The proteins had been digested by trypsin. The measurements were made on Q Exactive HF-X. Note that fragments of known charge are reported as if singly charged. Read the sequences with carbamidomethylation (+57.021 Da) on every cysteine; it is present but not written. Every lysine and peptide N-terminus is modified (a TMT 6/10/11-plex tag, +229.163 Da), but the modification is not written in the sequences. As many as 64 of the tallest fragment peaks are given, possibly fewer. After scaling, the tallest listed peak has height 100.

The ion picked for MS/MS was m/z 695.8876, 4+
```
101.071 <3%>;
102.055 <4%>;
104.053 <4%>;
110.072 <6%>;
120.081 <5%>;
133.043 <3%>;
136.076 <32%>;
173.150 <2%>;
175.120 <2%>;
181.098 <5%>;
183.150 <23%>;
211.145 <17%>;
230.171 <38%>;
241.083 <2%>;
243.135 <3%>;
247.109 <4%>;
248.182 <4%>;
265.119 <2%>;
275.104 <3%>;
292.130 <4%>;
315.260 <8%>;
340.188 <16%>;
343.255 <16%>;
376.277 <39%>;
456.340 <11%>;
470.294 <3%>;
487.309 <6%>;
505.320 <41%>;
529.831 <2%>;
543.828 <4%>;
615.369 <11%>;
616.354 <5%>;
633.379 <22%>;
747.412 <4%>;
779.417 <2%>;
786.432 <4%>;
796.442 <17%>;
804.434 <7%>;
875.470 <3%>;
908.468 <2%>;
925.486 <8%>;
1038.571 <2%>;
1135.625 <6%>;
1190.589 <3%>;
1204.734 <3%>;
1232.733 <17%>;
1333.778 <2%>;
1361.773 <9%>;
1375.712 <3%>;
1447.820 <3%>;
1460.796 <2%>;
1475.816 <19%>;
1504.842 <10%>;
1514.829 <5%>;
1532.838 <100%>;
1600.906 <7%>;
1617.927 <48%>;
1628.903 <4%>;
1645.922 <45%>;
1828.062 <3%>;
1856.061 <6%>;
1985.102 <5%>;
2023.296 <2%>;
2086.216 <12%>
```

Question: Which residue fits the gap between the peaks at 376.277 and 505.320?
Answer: The match is glutamate (E): gap 129.043, residue mass 129.043.

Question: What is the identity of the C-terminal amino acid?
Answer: K (lysine).

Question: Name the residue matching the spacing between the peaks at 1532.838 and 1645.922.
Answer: That is a gap of 113.084, so it matches leucine or isoleucine (L/I) (residue mass 113.084).

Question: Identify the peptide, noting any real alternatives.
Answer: IICMGAKENGLPLEYQEK (secure)

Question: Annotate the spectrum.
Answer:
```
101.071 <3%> imm(Q);
102.055 <4%> imm(E);
104.053 <4%> imm(M);
110.072 <6%> n/a;
120.081 <5%> n/a;
133.043 <3%> imm(C(cam));
136.076 <32%> imm(Y);
173.150 <2%> n/a;
175.120 <2%> n/a;
181.098 <5%> n/a;
183.150 <23%> int(LP-CO);
211.145 <17%> int(LP);
230.171 <38%> intact tag;
241.083 <2%> n/a;
243.135 <3%> int(LE);
247.109 <4%> n/a;
248.182 <4%> n/a;
265.119 <2%> n/a;
275.104 <3%> n/a;
292.130 <4%> int(YQ);
315.260 <8%> a1;
340.188 <16%> int(PLE);
343.255 <16%> b1;
376.277 <39%> y1;
456.340 <11%> b2;
470.294 <3%> n/a;
487.309 <6%> y2-H2O;
505.320 <41%> y2;
529.831 <2%> n/a;
543.828 <4%> n/a;
615.369 <11%> y3-H2O;
616.354 <5%> y3-NH3;
633.379 <22%> y3;
747.412 <4%> b4;
779.417 <2%> y4-NH3;
786.432 <4%> n/a;
796.442 <17%> y4;
804.434 <7%> b5;
875.470 <3%> b6;
908.468 <2%> y5-NH3;
925.486 <8%> y5;
1038.571 <2%> y6;
1135.625 <6%> y7;
1190.589 <3%> n/a;
1204.734 <3%> a7;
1232.733 <17%> b7;
1333.778 <2%> a8;
1361.773 <9%> b8;
1375.712 <3%> n/a;
1447.820 <3%> a9;
1460.796 <2%> n/a;
1475.816 <19%> b9;
1504.842 <10%> a10;
1514.829 <5%> b10-H2O;
1532.838 <100%> b10;
1600.906 <7%> n/a;
1617.927 <48%> a11;
1628.903 <4%> b11-NH3;
1645.922 <45%> b11;
1828.062 <3%> a13;
1856.061 <6%> b13;
1985.102 <5%> b14;
2023.296 <2%> n/a;
2086.216 <12%> n/a
```